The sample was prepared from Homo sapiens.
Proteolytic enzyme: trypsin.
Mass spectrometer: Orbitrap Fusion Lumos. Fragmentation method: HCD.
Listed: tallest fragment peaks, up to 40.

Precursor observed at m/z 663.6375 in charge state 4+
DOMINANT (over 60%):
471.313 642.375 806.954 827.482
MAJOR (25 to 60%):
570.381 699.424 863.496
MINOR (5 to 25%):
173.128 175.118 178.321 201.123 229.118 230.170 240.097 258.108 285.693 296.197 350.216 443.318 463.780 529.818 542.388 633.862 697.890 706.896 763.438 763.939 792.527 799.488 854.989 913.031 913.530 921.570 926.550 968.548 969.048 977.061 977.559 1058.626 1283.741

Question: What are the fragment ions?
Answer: y8^2 at 642.375, b2 at 471.313, y11^2 at 806.954, b5 at 827.482, b3 at 570.381, y12^2 at 863.496, b4 at 699.424, y10^2 M+1 at 763.939, y13^2 M+1 at 913.530, y9^2 at 706.896, y8 at 1283.741, y10^2 at 763.438, b6 at 926.550, y13^2 at 913.031, cleaved tag at 230.170, b4^2 at 350.216, y9-H2O^2 at 697.890, int EQ-H2O at 240.097, y14^2 M+1 at 977.559, int LS-CO at 173.128, y14-NH3^2 M+1 at 969.048, a3 at 542.388, int EQ at 258.108, int LS at 201.123, y8-NH3^2 at 633.862, y12-NH3^2 at 854.989, y6^2 at 529.818, a5 at 799.488, y14-NH3^2 at 968.548, y6 at 1058.626, a2 at 443.318, int VE at 229.118, b3^2 at 285.693, y5 at 921.570, y4 at 792.527, b6^2 at 463.780, y1 at 175.118, y14^2 at 977.061

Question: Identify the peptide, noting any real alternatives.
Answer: {"[+42.0106]-AK[+229.1629]VEQVLSLEPQHELK[+229.1629]FR": "near certain"}